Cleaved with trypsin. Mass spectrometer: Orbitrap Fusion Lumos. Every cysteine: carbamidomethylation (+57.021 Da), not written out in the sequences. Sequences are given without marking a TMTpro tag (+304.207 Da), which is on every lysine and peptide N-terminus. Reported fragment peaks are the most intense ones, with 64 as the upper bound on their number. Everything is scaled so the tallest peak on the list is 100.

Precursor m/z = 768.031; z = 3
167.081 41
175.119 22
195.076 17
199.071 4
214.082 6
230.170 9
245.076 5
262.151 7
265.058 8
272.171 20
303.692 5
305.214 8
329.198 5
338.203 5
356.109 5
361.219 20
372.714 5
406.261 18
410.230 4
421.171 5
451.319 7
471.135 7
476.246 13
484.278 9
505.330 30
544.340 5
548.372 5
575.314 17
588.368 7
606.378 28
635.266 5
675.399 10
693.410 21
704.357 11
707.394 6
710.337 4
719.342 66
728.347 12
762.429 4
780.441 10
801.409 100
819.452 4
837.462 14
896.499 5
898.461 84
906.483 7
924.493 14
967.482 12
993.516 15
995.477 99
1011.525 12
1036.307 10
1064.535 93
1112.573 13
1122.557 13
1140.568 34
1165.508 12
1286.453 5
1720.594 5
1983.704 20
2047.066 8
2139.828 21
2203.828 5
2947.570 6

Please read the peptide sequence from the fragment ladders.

From precursor m/z 768.031 and charge 3+, the neutral mass comes to 2301.071 Da.

From a start of water plus a proton (19.018), the y ions read from the C-terminal end:
y1 175.119: +156.101 = R
y2 262.151: +87.032 = S
y3 361.219: +99.068 = V
y4 476.246: +115.027 = D
y5 575.314: +99.068 = V
y6 704.357: +129.043 = E
y7 801.409: +97.052 = P
y8 898.461: +97.052 = P
Spacing between the final y ion and MH+: 1403.62 = unidentified residues

For the b series, read from the N-terminus and start from a proton (1.007):
b1 406.261: +405.254 = T with the terminal +304.21
b2 505.330: +99.069 = V
b3 606.378: +101.048 = T
b4 693.410: +87.032 = S
b5 780.441: +87.031 = S
b6 837.462: +57.021 = G
b7 924.493: +87.031 = S
b8 1011.525: +87.032 = S
b9 1140.568: +129.043 = E

Between the cleavages of b 1140.568 and y 898.461, by the precursor mass: 264.06 = unidentified residues

Putting the steps together: TVTSSGSSE<264.06>PPEVDVSR. This is not a full sequence.

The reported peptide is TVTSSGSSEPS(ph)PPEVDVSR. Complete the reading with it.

264.06 Da is PS(ph), whose residues add up to 264.051.
The peptide's calculated mass is 2301.070 Da.

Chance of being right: 99%
Peak annotations:
175.119  y1
262.151  y2
265.058  int(PS(ph))
305.214  tag ion
361.219  y3
406.261  b1
476.246  y4
505.330  b2
575.314  y5
588.368  b3-H2O
606.378  b3
675.399  b4-H2O
693.410  b4
704.357  y6
762.429  b5-H2O
780.441  b5
801.409  y7
819.452  b6-H2O
837.462  b6
896.499  a7
898.461  y8
906.483  b7-H2O
924.493  b7
967.482  y9-H3PO4
993.516  b8-H2O
1011.525  b8
1064.535  y10-H3PO4
1112.573  a9
1122.557  b9-H2O
1140.568  b9